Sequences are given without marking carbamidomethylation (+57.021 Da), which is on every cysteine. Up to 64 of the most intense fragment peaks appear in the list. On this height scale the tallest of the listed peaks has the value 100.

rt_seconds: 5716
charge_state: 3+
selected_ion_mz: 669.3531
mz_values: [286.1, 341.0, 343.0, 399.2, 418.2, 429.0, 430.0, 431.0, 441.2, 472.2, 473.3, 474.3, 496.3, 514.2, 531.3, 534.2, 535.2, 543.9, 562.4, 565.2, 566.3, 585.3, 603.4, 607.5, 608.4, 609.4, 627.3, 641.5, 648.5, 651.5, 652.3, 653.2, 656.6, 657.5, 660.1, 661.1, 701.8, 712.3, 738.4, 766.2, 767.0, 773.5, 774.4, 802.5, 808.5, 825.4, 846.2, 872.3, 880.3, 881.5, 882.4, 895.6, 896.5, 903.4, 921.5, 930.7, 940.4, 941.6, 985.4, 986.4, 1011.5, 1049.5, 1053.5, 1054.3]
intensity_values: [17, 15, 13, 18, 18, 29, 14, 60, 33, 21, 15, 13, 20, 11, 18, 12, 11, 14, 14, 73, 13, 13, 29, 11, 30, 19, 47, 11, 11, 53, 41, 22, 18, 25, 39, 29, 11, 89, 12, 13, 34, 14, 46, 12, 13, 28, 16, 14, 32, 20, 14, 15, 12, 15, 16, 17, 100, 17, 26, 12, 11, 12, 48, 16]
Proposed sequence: [Gln->pyro-Glu]-QYPDKDAAITFLEGIITK (confidence 0.99)
Calculated mass: 2005.0408 Da
Measured neutral mass: 2005.037 Da
Order not shown by the fragments: Q1-A7, L12-E13
Fragment matches: 712.3 (b6-H2O); 767.0 (b14^2); 880.3 (b16^2); 603.4 (y11^2); 985.4 (b9); 531.3 (y5); 930.7 (b17^2); 872.3 (b8); 773.5 (y7); 543.9 (b10^2); 986.4 (b9 M+1); 738.4 (b13^2)

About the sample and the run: Proteins were digested with trypsin. The peptide ions were fragmented by CID. The fragment scans are low resolution (about ±0.5 m/z).